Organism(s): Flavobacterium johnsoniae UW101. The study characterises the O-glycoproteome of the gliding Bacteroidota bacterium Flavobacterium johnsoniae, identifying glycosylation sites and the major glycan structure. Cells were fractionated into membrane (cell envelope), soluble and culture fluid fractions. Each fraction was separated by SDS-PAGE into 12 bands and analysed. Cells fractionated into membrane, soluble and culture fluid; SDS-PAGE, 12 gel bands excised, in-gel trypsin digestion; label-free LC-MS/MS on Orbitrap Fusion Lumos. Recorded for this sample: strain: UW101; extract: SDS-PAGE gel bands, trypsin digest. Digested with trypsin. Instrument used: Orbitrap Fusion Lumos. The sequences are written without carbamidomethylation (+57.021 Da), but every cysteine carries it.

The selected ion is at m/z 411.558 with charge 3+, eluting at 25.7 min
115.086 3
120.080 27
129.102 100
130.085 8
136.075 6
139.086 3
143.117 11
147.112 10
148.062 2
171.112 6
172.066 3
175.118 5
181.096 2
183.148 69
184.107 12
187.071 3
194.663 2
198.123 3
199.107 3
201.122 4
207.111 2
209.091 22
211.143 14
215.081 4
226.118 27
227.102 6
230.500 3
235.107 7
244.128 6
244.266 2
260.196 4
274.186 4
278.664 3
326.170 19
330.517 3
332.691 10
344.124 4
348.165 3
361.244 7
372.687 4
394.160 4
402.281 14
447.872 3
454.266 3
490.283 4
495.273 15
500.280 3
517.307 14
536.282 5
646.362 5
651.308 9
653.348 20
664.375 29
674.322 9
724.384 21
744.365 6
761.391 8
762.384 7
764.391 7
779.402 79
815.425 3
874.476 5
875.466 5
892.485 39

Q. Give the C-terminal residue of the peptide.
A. Lysine, written K.

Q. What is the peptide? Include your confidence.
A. DKPIDFDRVK (99%)

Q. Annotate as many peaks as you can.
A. 147.112 (y1), 402.281 (y3), 517.307 (y4), 664.375 (y5), 332.691 (y5(2+)), 779.402 (y6), 892.485 (y7), 495.273 (y8(2+)), 330.517 (y8(3+)), 244.128 (b2), 454.266 (b4), 129.102 (y1-18), 130.085 (y1-17), 500.280 (y4-17), 646.362 (y5-18), 761.391 (y6-18), 874.476 (y7-18), 875.466 (y7-17), 226.118 (b2-18), 227.102 (b2-17), 183.148 (int PI-28), 211.143 (int PI), 326.170 (int PID), 744.365 (int PIDFDR), 120.080 (immonium F)